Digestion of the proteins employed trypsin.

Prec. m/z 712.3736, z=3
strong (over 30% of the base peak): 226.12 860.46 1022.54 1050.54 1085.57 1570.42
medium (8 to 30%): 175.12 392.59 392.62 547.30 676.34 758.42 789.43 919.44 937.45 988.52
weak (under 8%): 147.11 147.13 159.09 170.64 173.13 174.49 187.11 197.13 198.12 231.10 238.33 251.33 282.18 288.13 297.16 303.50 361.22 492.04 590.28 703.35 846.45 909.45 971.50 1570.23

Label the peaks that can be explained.
ion	m/z
y1+	175.12
y3+	361.22
y4+	547.30
y5+	676.34
y6+	789.43
y7+	860.46
y8+	988.52
y9+	1085.57
b6+	703.35
b8+	937.45
b9+	1050.54
y8-NH3+	971.50
b8-H2O+	919.44
a8+	909.45
a9+	1022.54
int(SV)	187.11
int(PQ-CO)	198.12
int(PQ)	226.12
int(PQA)	297.16
imm. W	159.09

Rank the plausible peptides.
SRPQSFFSLPQAIEWSVR, 99%